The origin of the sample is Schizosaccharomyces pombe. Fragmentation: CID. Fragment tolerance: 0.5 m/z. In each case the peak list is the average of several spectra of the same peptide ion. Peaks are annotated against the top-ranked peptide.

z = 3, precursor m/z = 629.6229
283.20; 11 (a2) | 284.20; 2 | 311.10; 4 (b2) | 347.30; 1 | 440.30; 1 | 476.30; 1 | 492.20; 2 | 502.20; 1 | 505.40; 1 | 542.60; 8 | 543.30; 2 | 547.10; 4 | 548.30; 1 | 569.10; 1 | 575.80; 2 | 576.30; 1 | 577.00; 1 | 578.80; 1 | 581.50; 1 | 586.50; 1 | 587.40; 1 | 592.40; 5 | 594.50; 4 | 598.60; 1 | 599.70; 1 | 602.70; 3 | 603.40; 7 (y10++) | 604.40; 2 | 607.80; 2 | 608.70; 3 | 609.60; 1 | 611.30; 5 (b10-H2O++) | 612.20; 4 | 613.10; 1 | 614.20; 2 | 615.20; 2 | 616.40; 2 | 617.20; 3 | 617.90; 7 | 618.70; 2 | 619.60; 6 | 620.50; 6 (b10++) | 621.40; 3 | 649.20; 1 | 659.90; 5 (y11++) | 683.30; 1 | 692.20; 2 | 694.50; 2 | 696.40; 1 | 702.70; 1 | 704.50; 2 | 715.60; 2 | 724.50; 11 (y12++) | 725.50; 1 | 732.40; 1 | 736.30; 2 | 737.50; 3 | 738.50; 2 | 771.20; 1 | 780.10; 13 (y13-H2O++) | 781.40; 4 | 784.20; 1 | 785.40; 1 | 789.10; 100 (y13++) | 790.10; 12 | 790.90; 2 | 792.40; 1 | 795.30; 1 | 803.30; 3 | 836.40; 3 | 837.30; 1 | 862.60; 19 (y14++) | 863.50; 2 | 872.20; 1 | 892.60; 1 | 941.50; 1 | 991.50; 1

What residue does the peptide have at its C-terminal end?
Lysine (K).

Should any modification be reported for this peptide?
No.

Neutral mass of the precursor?
Evaluating 3 × (m/z − 1.00728) gives 1885.847 Da.

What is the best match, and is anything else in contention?
YFEELLAEEDEEKDK
Match probability: 99%
Lower-ranked matches: none close

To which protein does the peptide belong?
Nucleolar protein 12 (nop12, O13741), residues 102 to 116.

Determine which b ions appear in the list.
b2 and b10.

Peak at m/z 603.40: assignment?
Ion: y10++. m/z: 603.40. Corresponds to the last 10 residues (LAEEDEEKDK), charge 2+.